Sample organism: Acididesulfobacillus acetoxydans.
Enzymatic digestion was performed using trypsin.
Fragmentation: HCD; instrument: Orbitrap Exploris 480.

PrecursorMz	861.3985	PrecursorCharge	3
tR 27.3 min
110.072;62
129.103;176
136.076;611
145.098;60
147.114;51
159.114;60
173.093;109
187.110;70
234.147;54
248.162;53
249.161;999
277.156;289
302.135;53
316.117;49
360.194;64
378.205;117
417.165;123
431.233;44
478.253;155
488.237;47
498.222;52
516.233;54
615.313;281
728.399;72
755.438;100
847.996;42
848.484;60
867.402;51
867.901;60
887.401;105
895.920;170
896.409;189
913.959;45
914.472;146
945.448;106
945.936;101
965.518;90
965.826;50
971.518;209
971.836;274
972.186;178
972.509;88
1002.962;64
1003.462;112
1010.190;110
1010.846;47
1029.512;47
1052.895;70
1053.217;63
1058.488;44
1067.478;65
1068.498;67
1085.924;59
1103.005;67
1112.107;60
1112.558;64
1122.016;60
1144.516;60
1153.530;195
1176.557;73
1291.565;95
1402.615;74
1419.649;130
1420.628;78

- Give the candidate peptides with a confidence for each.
  YITAEDVGTNVQDM(ox)DWIHTETK - 0.99

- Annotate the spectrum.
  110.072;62 H immonium
129.103;176 y1-H2O
136.076;611 Y immonium
145.098;60 TA-CO internal
147.114;51 y1
159.114;60 unknown
173.093;109 TA internal
187.110;70 unknown
234.147;54 unknown
248.162;53 y2
249.161;999 a2
277.156;289 b2
302.135;53 TAE internal
316.117;49 AED internal
360.194;64 b3-H2O
378.205;117 b3
417.165;123 TAED internal
431.233;44 b4-H2O
478.253;155 y4
488.237;47 unknown
498.222;52 unknown
516.233;54 unknown
615.313;281 y5
728.399;72 y6
755.438;100 unknown
847.996;42 unknown
848.484;60 unknown
867.402;51 y14 2+
867.901;60 y14 2+ isotope
887.401;105 y15-NH3 2+
895.920;170 y15 2+
896.409;189 unknown
913.959;45 unknown
914.472;146 y7
945.448;106 y16 2+
945.936;101 unknown
965.518;90 unknown
965.826;50 unknown
971.518;209 unknown
971.836;274 unknown
972.186;178 unknown
972.509;88 unknown
1002.962;64 y17 2+
1003.462;112 y17 2+ isotope
1010.190;110 unknown
1010.846;47 unknown
1029.512;47 y8
1052.895;70 unknown
1053.217;63 unknown
1058.488;44 y18-H2O 2+
1067.478;65 y18 2+
1068.498;67 unknown
1085.924;59 unknown
1103.005;67 y19 2+
1112.107;60 unknown
1112.558;64 unknown
1122.016;60 unknown
1144.516;60 y20-H2O 2+
1153.530;195 y20 2+
1176.557;73 y9
1291.565;95 y10
1402.615;74 y11-NH3
1419.649;130 y11
1420.628;78 unknown

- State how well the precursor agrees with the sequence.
  +3.6 ppm, based on a calculated m/z of 861.3954.